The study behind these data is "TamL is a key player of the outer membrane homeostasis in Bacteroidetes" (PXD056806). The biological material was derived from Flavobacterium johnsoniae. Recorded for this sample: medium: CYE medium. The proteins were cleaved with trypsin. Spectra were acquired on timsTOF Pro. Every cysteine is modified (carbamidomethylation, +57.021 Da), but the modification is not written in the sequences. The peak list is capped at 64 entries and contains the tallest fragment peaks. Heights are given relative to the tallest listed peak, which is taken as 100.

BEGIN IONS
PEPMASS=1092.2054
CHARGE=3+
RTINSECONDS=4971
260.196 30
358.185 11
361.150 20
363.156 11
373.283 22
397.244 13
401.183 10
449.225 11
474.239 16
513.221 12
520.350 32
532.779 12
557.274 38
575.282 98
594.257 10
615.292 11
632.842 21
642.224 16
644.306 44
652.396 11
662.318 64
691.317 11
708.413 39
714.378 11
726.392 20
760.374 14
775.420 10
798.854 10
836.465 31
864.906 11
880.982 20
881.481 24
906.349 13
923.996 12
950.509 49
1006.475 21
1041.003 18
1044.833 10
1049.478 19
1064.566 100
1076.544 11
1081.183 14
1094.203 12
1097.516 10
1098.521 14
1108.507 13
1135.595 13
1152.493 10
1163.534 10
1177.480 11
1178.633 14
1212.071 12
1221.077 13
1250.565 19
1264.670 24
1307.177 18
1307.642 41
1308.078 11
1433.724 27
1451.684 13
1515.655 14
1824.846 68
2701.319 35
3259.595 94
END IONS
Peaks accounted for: y2 at 260.20, y3 at 373.28, y4 at 520.35, y6 at 708.41, y7 at 836.47, y8 at 950.51, y9 at 1064.57, y9++ at 532.78, y11 at 1264.67, y11++ at 632.84, y13++ at 775.42, y16++ at 924.00, b4 at 361.15, b5 at 474.24, b6 at 575.28, b7 at 662.32, b15 at 1515.66, b18 at 1824.85, y12-NH3 at 1433.72, b6-H2O at 557.27, b7-H2O at 644.31, SPIV internal at 397.24
Suggested sequence: GTMALTSPSCTSFSSPIVWSINNQGMFILK 0.99
Molecular formula: C145H228N36O44S3 | Calculated mass: 3273.5872 Da | Intensity explained: 53% | Bond coverage: 16 of 29 | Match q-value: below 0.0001 | Measured neutral mass: 3273.594 Da